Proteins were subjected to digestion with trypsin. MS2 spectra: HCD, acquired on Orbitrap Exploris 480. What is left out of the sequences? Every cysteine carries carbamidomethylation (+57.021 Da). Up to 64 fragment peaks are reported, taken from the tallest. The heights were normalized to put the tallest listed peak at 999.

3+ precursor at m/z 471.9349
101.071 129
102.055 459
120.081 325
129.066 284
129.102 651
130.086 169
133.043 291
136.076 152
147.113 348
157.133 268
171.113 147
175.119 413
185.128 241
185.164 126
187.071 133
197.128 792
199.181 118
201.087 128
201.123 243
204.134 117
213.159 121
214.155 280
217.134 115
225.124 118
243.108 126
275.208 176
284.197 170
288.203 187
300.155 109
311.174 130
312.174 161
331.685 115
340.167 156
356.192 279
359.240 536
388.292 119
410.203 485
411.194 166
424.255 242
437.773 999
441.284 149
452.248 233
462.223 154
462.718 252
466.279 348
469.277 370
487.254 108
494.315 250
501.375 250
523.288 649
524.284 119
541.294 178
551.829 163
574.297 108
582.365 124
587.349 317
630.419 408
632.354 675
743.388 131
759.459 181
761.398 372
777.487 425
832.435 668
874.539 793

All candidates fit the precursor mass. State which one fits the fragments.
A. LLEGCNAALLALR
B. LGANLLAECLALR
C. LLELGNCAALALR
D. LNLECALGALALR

B fits best. Ion matches (b and y): 3 for A, 10 for B, 3 for C and 3 for D.

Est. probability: 0.99
Matched peaks: {"632.354": "y5", "832.435": "y7", "359.240": "y3", "102.055": "E immonium", "175.119": "y1", "761.398": "y6", "469.277": "b5", "133.043": "C(cam) immonium", "214.155": "a3", "356.192": "b4", "452.248": "b5-NH3", "288.203": "y2", "441.284": "a5", "171.113": "b2", "743.388": "y6-H2O", "243.108": "internal GAN", "582.365": "b6"}
Looks chimeric with: QIADLPFELLKK [z=3] - y1 147.113, y2 275.208, y3 388.292, y4 501.375, b5 541.294, y5 630.419, y6 777.487, y7 874.539